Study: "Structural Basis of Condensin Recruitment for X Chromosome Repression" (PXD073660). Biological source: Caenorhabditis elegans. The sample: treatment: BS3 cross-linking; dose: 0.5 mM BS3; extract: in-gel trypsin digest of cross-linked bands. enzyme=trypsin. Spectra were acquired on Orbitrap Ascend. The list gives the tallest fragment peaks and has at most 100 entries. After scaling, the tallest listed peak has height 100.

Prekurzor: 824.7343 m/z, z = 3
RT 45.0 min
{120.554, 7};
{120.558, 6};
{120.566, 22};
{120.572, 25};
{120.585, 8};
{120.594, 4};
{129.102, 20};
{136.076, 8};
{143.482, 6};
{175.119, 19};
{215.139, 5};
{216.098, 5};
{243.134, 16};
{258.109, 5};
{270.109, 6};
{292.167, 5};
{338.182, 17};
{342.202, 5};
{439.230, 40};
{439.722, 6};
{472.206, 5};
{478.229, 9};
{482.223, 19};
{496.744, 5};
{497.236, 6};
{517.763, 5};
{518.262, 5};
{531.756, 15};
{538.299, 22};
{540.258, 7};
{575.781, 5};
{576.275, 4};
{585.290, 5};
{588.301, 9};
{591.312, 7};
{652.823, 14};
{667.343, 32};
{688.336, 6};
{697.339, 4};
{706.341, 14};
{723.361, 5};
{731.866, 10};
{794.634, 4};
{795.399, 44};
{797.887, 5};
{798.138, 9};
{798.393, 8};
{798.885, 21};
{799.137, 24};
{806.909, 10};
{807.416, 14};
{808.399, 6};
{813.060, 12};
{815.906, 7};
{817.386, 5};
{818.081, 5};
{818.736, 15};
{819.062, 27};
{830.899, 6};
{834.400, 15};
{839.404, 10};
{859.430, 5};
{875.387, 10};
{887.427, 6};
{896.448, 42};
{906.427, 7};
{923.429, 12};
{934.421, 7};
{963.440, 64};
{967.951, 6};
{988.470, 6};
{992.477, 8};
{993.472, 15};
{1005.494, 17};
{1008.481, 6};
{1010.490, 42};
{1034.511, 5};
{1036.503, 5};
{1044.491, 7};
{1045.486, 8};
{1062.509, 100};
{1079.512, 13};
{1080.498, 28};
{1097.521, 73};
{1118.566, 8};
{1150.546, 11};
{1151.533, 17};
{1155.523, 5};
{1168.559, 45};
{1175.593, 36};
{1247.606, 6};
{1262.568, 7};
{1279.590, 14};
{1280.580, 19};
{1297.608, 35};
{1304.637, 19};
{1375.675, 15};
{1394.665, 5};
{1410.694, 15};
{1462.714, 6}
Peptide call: KYE[+57.0215]LDQEVIEASNTQEVTYR
How sure: strong
Calculated monoisotopic mass: 2471.1816 Da
Explained intensity: 74%
Source protein: Chromosome condensation protein dpy-27 (dpy-27, P48996)
Protein positions: 585-604
Precursor neutral mass: 2471.181 Da
Residues whose order the peaks leave open: K1-Y2
Annotated peaks: y1 175.119, y2 338.182, y3 439.230, y4 538.299, y5 667.343, y6 795.399, y7 896.448, y8 1010.490, y9 1097.521, y10 1168.559, y11 1297.608, y12 1410.694, b2 292.167, b3 478.229, b4 591.312, b5 706.341, b6 834.400, b7 963.440, b7(2+) 482.223, b8 1062.509, b8(2+) 531.756, b9 1175.593, b9(2+) 588.301, b10 1304.637, b10(2+) 652.823, b11 1375.675, b11(2+) 688.336, b12 1462.714, b14(2+) 839.404, b16(2+) 967.951, y7-18(2+) 439.722, y8-18 992.477, y8-17 993.472, y8-18(2+) 496.744, y8-17(2+) 497.236, y9-18 1079.512, y9-17 1080.498, y9-18(2+) 540.258, y10-18 1150.546, y10-17 1151.533, y10-18(2+) 575.781, y10-17(2+) 576.275, y11-18 1279.590, y11-17 1280.580, y12-17(2+) 697.339, b8-18 1044.491, b8-17 1045.486, b17-18(2+) 1008.481, a8 1034.511, precursor-18(3+) 818.736, precursor-17(3+) 819.062, internal-IE-28 215.139, internal-NT 216.098, internal-IE 243.134, internal-QE 258.109, internal-EVI 342.202, internal-DQEV 472.206, imm(Y) 136.076